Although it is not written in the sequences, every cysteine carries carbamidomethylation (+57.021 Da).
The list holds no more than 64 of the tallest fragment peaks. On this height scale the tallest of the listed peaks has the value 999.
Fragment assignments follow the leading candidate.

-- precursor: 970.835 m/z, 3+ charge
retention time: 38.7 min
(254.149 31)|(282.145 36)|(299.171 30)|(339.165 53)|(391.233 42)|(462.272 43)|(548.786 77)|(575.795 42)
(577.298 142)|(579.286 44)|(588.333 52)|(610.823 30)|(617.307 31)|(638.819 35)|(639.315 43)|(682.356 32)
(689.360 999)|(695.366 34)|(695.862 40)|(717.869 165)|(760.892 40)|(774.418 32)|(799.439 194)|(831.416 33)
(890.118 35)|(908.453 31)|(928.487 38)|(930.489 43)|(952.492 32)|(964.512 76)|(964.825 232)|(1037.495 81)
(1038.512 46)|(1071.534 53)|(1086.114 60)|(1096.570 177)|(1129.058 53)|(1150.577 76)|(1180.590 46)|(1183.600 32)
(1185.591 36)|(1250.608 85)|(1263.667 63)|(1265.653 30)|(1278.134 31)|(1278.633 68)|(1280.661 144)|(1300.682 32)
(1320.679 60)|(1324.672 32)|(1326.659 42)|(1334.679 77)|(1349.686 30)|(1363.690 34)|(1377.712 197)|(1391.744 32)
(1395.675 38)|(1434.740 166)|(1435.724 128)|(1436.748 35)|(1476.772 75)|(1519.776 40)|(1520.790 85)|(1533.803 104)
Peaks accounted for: y8 (799.439), y9 (928.487), y11 (1096.570), y11(2+) (548.786), y12 (1183.600), y13 (1280.661), y14 (1377.712), y14(2+) (689.360), y15 (1434.740), y15(2+) (717.869), y16(2+) (774.418), y26(2+) (1300.682), b13 (1250.608), b14 (1363.690), b15 (1476.772), b16 (1533.803), y19-NH3(2+) (930.489), precursor-H2O(3+) (964.825), int(PPS) (282.145), int(NAL) (299.171), int(GPPS) (339.165), int(PPPV) (391.233), int(PPPVA) (462.272), int(PPPVAD) (577.298)
Candidates:
- AAAPPPVADPFSELLGPPSPAEPSAANALR [0.90]
Backbone bonds with an ion: 10 of 29
Observed mass: 2909.483 Da
Residues whose order the peaks leave open: A1-P4, P5-E13, P20-A21, P23-R30

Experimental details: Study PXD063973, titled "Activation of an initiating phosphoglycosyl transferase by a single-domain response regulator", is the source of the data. The biological source of the sample is Myxococcus xanthus DK 1622. Proteins were cut into peptides with trypsin. The peptide ions were fragmented by HCD; the mass spectrometer was Orbitrap Exploris 480.